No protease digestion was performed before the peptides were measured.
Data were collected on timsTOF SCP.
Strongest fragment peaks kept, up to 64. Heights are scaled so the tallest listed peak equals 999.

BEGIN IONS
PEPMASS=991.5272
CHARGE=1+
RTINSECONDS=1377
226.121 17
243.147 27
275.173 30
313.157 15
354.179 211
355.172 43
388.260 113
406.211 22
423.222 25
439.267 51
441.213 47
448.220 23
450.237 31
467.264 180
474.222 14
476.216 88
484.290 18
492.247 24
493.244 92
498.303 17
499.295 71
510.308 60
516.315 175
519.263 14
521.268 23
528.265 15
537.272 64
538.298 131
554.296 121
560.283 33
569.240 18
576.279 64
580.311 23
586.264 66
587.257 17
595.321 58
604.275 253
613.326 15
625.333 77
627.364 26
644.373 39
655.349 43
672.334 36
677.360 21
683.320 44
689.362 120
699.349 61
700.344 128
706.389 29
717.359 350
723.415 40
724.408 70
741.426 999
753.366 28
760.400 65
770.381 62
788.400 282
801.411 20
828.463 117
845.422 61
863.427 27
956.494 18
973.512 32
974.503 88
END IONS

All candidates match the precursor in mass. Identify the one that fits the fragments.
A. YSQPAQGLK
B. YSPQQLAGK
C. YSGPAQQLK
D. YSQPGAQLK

Answer B: YSPQQLAGK. Compare the matched b and y ions: 5 for A, 11 for B, 7 for C and 7 for D.

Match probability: 0.99
Explained peaks: int PQ (226.12); y3 (275.17); int SPQ (313.16); int PQQ (354.18); y4 (388.26); int SPQQ (441.21); a4 (448.22); int PQQL (467.26); b4 (476.22); y5-NH3 (499.30); y5 (516.32); int PQQLA (538.30); a5 (576.28); b5-H2O (586.26); b5-NH3 (587.26); int PQQLAG (595.32); b5 (604.28); y6 (644.37); a6 (689.36); b6-H2O (699.35); b6-NH3 (700.34); b6 (717.36); y7-NH3 (724.41); y7 (741.43); a7 (760.40); b7-H2O (770.38); b7 (788.40); y8 (828.46); b8 (845.42); precursor-H2O (973.51); precursor-NH3 (974.50)